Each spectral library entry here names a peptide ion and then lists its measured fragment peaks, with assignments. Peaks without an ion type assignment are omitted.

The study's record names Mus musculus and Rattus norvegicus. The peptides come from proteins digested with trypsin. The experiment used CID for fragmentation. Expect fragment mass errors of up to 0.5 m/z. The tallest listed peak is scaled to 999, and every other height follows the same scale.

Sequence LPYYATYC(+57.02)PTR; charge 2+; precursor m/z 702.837
373.26 151 y_3
374.17 91 b_3
509.32 103 a_4
533.27 271 y_4
537.17 95 b_4
608.30 102 b_5
637.27 215 y_10-H2O(2+)
646.29 666 y_10(2+)
797.36 613 y_6
844.43 44 a_7
850.49 50 y_7-H2O
868.41 999 y_7
1013.50 70 y_8-H2O
1031.54 535 y_8
1194.57 384 y_9
ID confidence: near certain, 99%

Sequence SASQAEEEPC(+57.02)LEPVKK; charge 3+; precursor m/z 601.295
427.32 31 b_5-H2O
445.35 25 b_5
471.42 49 y_4
485.86 172 y_8(2+)
548.69 443 y_14(3+)
550.45 22 y_9(2+)
614.84 79 y_10(2+)
670.40 95 y_11-H2O(2+)
679.46 353 y_11(2+)
713.47 32 y_6
714.97 957 y_12(2+) or b_13(2+)
778.97 147 y_13(2+)
822.50 999 y_14(2+)
858.01 28 y_15(2+)
970.64 40 y_8
ID confidence: near certain, 99%

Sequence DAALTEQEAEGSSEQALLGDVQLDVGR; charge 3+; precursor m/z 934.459
331.21 45 y_3
371.21 38 b_4
446.24 140 y_4
559.23 121 y_5
601.29 53 b_6
628.39 45 y_12(2+)
687.41 176 y_6
688.39 38 y_6 13C
786.41 229 y_7
800.57 115 y_15(2+) or b_16-H2O(2+)
809.30 319 b_16(2+)
856.92 107 b_17-H2O(2+)
858.42 69 b_8
866.12 219 b_17(2+)
872.56 238 y_17(2+)
901.55 200 y_8
958.55 999 y_9
959.59 206 y_9 13C
1037.25 55 y_20(2+)
1040.55 71 b_10-H2O
1058.33 322 b_21(2+) or b_10
1071.58 230 y_10
1072.48 44 y_10 13C
1169.58 123 b_23-H2O(2+)
1178.77 269 b_23(2+)
1184.70 53 y_11
1202.49 110 b_12
1203.49 65 b_12 13C
1255.73 38 y_12
1285.62 156 b_25(2+)
1343.81 40 y_26(2+)
1843.98 43 b_18
ID confidence: near certain, 99%

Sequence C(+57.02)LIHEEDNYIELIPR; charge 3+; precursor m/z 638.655
255.20 95 y_2-NH3
272.14 228 y_2
370.75 110 y_6(2+)
385.31 339 y_3
498.36 835 y_4
499.38 140 y_4 13C
506.22 125 b_8(2+) or b_4-H2O
579.04 318 b_9-H2O(2+)
587.98 999 b_9(2+)
644.51 132 b_10(2+)
695.86 66 y_11(2+)
709.01 735 b_11(2+)
740.53 603 y_6
741.52 250 y_6 13C
765.64 631 b_12(2+)
821.86 258 b_13(2+)
1011.51 265 b_8
1174.62 363 b_9
1175.62 178 b_9 13C
ID confidence: near certain, 99%

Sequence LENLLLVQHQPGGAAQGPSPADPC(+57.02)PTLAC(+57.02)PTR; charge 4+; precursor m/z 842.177
458.29 248 y_8(2+)
533.31 183 y_4
586.95 279 y_10(2+)
595.10 82 b_10(2+)
604.39 330 y_5
605.38 66 y_5 13C
644.36 77 y_11(2+)
717.58 87 y_6
728.40 171 y_13(2+)
736.09 147 b_14(2+)
771.54 82 b_15(2+)
795.66 76 b_7
818.55 71 y_7
864.12 318 b_17(2+)
891.03 112 y_26(3+)
915.52 870 y_8
916.50 246 y_8 13C
947.10 120 b_19-H2O(2+)
956.11 353 b_19(2+)
1097.93 999 b_22(2+)
1154.57 110 y_10-H2O
1172.63 231 y_10
1173.63 63 y_10 13C
1226.39 524 b_24(2+)
1287.72 62 y_11
1670.04 62 b_16
1670.96 57 b_16 13C
ID confidence: near certain, 99%